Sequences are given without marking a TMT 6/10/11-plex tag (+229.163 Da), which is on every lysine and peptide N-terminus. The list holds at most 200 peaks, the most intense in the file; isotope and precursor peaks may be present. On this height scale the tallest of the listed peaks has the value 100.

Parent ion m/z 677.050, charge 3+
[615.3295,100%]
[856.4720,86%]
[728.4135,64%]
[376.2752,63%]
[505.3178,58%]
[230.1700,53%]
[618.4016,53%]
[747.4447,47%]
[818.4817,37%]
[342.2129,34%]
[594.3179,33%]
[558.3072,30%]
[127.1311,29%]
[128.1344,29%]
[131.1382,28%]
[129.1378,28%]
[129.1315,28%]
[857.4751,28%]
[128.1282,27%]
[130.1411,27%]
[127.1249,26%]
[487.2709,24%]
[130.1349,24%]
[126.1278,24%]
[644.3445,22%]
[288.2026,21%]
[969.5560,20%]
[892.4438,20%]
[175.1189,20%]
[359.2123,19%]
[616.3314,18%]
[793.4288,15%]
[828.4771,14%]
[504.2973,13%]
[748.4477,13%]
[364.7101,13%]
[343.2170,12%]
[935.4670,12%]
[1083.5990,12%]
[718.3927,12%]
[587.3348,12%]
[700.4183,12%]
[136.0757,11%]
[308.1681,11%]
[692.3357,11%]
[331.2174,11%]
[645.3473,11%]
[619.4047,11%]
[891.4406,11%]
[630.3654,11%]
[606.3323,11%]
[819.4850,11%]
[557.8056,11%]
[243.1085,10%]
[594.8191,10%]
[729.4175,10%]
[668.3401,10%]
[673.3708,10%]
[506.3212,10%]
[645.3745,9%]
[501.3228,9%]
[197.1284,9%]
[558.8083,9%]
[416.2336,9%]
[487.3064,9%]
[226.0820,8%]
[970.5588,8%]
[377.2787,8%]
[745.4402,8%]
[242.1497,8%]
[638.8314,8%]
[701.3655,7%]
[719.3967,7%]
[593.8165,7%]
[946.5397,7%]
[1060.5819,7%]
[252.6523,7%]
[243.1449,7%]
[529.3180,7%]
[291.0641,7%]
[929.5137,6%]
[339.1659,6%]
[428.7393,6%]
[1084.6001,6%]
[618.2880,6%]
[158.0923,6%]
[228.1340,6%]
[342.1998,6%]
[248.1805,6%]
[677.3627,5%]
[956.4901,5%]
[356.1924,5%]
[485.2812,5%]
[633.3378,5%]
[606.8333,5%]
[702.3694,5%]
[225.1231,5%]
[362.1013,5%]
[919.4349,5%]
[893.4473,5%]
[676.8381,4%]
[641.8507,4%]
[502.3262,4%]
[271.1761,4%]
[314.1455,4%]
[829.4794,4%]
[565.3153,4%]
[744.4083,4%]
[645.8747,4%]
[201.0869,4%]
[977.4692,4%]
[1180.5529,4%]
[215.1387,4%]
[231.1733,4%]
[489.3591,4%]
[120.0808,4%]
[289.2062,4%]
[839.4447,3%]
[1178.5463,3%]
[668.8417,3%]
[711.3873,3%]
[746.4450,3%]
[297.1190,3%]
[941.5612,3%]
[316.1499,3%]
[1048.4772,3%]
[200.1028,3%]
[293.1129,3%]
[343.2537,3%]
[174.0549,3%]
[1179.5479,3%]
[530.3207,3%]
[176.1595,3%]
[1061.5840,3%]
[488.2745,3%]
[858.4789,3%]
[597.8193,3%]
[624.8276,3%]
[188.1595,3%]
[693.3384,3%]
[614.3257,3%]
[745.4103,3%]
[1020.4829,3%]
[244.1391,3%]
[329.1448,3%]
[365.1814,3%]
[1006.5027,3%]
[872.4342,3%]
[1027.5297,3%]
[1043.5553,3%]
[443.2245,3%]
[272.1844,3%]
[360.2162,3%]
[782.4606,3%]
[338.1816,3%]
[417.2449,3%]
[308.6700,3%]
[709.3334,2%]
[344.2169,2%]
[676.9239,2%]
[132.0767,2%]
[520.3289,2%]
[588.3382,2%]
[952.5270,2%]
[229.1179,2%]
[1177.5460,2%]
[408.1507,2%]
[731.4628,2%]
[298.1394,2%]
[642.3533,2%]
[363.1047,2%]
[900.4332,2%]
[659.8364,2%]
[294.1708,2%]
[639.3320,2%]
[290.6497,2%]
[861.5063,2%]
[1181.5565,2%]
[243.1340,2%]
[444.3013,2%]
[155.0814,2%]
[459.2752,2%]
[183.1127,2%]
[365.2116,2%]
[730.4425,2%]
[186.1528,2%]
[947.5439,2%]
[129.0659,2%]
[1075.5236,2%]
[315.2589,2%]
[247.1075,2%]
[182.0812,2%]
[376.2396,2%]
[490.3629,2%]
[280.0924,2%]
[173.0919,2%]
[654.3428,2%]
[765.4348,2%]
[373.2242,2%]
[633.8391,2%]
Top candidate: EQQLQLNQAELEK, very strong
PTMs: only the fixed ones; Monoisotopic mass: 2028.1257 Da; Intensity explained: 60%; Protein's organism: Drosophila melanogaster
What each peak is: 126.1278 [reporter ion], 127.1249 [reporter ion], 127.1311 [reporter ion], 128.1282 [reporter ion], 128.1344 [reporter ion], 129.1315 [reporter ion], 129.1378 [reporter ion], 130.1349 [reporter ion], 130.1411 [reporter ion], 131.1382 [reporter ion], 173.0919 [int(AE-CO)], 200.1028 [int(QA)], 201.0869 [int(AE)], 215.1387 [int(EL-CO)], 225.1231 [int(EL-H2O)], 228.1340 [int(LN)], 230.1700 [intact tag], 231.1733 [intact tag isotope], 242.1497 [int(QL)], 243.1085 [int(NQ)], 243.1340 [int(EL)], 314.1455 [int(NQA)], 329.1448 [int(QAE)], 331.2174 [a1+], 356.1924 [int(QLN)], 359.2123 [b1+], 360.2162 [b1+ isotope], 376.2752 [y1+], 377.2787 [y1+ isotope], 459.2752 [a2+], 487.2709 [b2+], 487.3064 [y2-H2O+], 488.2745 [b2+ isotope], 505.3178 [y2+], 506.3212 [y2+ isotope], 587.3348 [y8++], 615.3295 [b3+], 616.3314 [b3+ isotope], 618.4016 [y3+], 619.4047 [y3+ isotope], 700.4183 [a4+], 711.3873 [b4-NH3+], 728.4135 [b4+], 729.4175 [b4+ isotope], 747.4447 [y4+], 748.4477 [y4+ isotope], 818.4817 [y5+], 819.4850 [y5+ isotope], 828.4771 [a5+], 829.4794 [a5+ isotope], 839.4447 [b5-NH3+], 856.4720 [b5+], 857.4751 [b5+ isotope], 858.4789 [b5+ 2nd isotope], 929.5137 [y6-NH3+], 941.5612 [a6+], 946.5397 [y6+], 947.5439 [y6+ isotope], 952.5270 [b6-NH3+], 969.5560 [b6+], 970.5588 [b6+ isotope], 1043.5553 [y7-NH3+], 1060.5819 [y7+], 1061.5840 [y7+ isotope], 1083.5990 [b7+], 1084.6001 [b7+ isotope]

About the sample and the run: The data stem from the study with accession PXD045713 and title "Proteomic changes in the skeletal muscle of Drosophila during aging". This sample is of Drosophila melanogaster origin. Thoraces (50 per sample) homogenised in 8 M urea, LysC/trypsin digestion, TMT 10-plex labelling, pooled, basic pH reverse-phase fractionation, acidic pH C18 nanoLC-MS/MS on Orbitrap Fusion, data-dependent HCD. Sample conditions: run type: fraction series; strain: w1118; material: thorax (skeletal muscle), male; mixed conditions: age 1 week and 8 weeks; fraction: 6. Proteolysis was carried out with trypsin. Spectra were acquired by HCD fragmentation; the instrument was Orbitrap Fusion.